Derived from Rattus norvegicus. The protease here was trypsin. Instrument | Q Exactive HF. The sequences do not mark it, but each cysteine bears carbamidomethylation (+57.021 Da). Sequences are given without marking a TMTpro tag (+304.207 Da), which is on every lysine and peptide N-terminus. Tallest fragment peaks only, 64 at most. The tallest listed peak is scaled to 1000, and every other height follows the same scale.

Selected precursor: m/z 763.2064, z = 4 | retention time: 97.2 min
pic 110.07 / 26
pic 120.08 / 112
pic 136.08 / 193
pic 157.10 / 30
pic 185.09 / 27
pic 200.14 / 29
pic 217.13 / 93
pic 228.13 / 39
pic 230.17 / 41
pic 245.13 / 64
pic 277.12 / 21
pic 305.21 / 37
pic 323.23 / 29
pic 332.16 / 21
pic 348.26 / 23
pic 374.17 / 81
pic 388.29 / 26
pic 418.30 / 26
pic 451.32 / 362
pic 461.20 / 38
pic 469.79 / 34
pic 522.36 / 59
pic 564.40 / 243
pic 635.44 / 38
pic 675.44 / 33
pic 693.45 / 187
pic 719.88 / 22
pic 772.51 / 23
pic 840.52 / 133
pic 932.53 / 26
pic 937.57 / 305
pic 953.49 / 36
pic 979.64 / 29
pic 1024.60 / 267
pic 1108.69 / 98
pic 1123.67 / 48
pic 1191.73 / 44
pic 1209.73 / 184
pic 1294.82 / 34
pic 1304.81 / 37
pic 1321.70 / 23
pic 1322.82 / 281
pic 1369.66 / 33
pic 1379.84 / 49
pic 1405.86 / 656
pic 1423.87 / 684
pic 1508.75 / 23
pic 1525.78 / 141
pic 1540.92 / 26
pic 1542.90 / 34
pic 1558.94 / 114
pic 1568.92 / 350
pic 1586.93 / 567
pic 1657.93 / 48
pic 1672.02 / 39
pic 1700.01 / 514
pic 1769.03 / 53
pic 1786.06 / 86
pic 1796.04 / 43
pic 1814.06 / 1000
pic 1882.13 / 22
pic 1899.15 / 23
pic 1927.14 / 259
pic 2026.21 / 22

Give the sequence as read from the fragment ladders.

The precursor m/z of 763.2064 at charge 4+ translates to a neutral mass of 3048.796 Da.

y ladder, starting at 19.018 for water plus a proton, read from the C-terminus:
y1 451.32: +432.30 = K(+304.21)
y2 564.40: +113.08 = L/I
y3 693.45: +129.05 = E
y4 840.52: +147.07 = F
y5 937.57: +97.05 = P
y6 1024.60: +87.03 = S
y7 1123.67: +99.07 = V
Mass difference, last y ion to MH+: 1926.13 = a gap, left open

b ions: N-terminus first, starting mass one proton (1.007):
b1 418.30: +417.29 = L/I with the terminal +304.21
b3 979.64: +561.34 = a gap that fits E + K(+304.21) (order open)
b4 1108.69: +129.05 = E
b5 1209.73: +101.04 = T
b6 1322.82: +113.09 = L/I
b7 1423.87: +101.05 = T
b8 1586.93: +163.06 = Y
b9 1700.01: +113.08 = L/I
b10 1814.06: +114.05 = N
b11 1927.14: +113.08 = L/I
b12 2026.21: +99.07 = V

So far the sequence reads L[561.34 Da]ETLTYLNLVSPFELK, with masses in place of the unread parts. I and L are not distinguished.

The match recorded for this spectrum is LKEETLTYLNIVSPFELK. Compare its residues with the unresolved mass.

K(+304.21)E accounts for the 561.34 gap (calc. 561.345).
The peptide's calculated mass is 3048.793 Da.

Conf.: secure, 99%
Peak assignments:
| m/z | ion |
|---|---|
| 451.32 | y(1) +K |
| 564.40 | y(2) +L |
| 693.45 | y(3) +E |
| 840.52 | y(4) +F |
| 937.57 | y(5) +P |
| 1024.60 | y(6) +S |
| 1123.67 | y(7) +V |
| 418.30 | b(1) +L |
| 979.64 | b(3) +KE |
| 1108.69 | b(4) +E |
| 1209.73 | b(5) +T |
| 1322.82 | b(6) +L |
| 1423.87 | b(7) +T |
| 1586.93 | b(8) +Y |
| 1700.01 | b(9) +L |
| 1814.06 | b(10) +N |
| 1927.14 | b(11) +I |
| 2026.21 | b(12) +V |
| 675.44 | y(3)-H2O |
| 1191.73 | b(5)-H2O |
| 1304.81 | b(6)-H2O |
| 1405.86 | b(7)-H2O |
| 1568.92 | b(8)-H2O |
| 1796.04 | b(10)-H2O |
| 1294.82 | a(6) |
| 1558.94 | a(8) |
| 1672.02 | a(9) |
| 1786.06 | a(10) |
| 1899.15 | a(11) |
| 157.10 | internal-SP-CO |
| 185.09 | internal-SP |
| 200.14 | internal-LN-CO |
| 217.13 | internal-PF-CO |
| 228.13 | internal-LN |
| 245.13 | internal-PF |
| 277.12 | internal-FE |
| 332.16 | internal-SPF |
| 374.17 | internal-PFE |
| 461.20 | internal-SPFE |
| 120.08 | Imm-F |
| 136.08 | Imm-Y |
| 305.21 | whole tag |